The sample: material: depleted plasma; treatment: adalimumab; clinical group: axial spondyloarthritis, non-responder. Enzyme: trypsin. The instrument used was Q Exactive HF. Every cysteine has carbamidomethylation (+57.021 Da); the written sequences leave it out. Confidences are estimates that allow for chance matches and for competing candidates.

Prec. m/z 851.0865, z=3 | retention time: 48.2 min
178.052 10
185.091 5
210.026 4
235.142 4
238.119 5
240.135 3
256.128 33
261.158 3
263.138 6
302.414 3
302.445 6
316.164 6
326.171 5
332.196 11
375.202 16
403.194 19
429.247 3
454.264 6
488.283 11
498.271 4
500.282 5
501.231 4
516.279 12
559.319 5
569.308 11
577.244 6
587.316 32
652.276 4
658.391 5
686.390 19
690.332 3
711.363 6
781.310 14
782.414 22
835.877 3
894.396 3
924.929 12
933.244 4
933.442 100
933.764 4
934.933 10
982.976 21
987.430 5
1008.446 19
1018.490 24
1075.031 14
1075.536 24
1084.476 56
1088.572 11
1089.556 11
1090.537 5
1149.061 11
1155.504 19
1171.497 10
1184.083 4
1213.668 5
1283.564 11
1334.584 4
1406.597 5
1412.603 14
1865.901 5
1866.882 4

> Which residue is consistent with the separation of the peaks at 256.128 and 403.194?
Delta = 147.066; match: phenylalanine (F) (residue mass 147.068).

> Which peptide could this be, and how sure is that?
SPAFLAVPVEKEQAPHCICANGR
Confidence: 0.99

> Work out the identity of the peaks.
577.244 -> y5 | 690.332 -> y6 | 987.430 -> y8 | 1084.476 -> y9 | 1155.504 -> y10 | 1283.564 -> y11 | 1412.603 -> y12 | 933.442 -> y16^2+ | 982.976 -> y17^2+ | 1018.490 -> y18^2+ | 1075.031 -> y19^2+ | 1184.083 -> y21^2+ | 185.091 -> b2 | 256.128 -> b3 | 403.194 -> b4 | 516.279 -> b5 | 587.316 -> b6 | 686.390 -> b7 | 924.929 -> y16-17^2+ | 238.119 -> b3-18 | 498.271 -> b5-18 | 569.308 -> b6-18 | 375.202 -> a4 | 488.283 -> a5 | 559.319 -> a6 | 658.391 -> a7 | 261.158 -> int. FL | 316.164 -> int. PAF | 326.171 -> int. PVE | 332.196 -> int. AFL | 429.247 -> int. PAFL | 454.264 -> int. PVEK | 500.282 -> int. PAFLA | 711.363 -> int. PVEKEQ | 1075.536 -> y19^2+ M+1

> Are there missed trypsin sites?
1, namely after K11.

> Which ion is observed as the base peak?
m/z 933.442 = y16^2+; the last 16 residues (PVEKEQAPHCICANGR), charge 2+.

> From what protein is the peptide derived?
Alpha-2-macroglobulin (A2M, P01023), residues 831 to 853.